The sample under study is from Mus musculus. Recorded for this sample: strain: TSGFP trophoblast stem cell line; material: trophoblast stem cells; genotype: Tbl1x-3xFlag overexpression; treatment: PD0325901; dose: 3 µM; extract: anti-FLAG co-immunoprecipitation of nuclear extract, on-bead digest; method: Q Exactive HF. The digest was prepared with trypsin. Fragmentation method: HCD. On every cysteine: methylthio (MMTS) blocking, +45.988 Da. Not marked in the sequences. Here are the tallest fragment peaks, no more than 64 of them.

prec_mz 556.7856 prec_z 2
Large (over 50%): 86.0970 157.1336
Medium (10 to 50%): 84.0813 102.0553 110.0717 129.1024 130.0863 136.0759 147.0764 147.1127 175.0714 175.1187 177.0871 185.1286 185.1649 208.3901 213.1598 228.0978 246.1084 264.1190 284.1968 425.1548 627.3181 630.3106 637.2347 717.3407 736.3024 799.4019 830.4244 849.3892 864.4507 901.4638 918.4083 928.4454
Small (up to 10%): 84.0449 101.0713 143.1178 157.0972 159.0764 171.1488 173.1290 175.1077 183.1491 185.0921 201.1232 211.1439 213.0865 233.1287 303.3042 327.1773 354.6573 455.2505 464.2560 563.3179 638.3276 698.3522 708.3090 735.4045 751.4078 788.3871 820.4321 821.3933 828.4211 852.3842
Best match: AIETAYAM[Oxidation]VK
Confidence in the match: very high
Next best: -
Modified residues: oxidation on M8 | Molecular formula: C49H81N11O16S | Explained intensity: 39% | Backbone bonds with an ion: 6 of 9 | Protein: Probable helicase senataxin (Setx, A2AKX3) | Position in protein: 1917-1926 | Protein's organism: Mus musculus | Measured neutral mass: 1111.557 Da | Order not fixed by the main ion series: A1-I2, A7-V9
Fragment annotation: 84.04 E-H2O immonium, 84.08 K-NH3 immonium, 86.10 L/I immonium, 102.06 E immonium, 129.10 y1-H2O, 130.09 y1-NH3, 136.08 Y immonium, 147.11 y1, 157.13 a2, 185.13 b2, 464.26 y4, 563.32 y5-CH4SO, 627.32 y5, 698.35 y6, 735.40 y7-CH4SO, 799.40 y7, 849.39 b8-H2O, 864.45 y8-CH4SO, 928.45 y8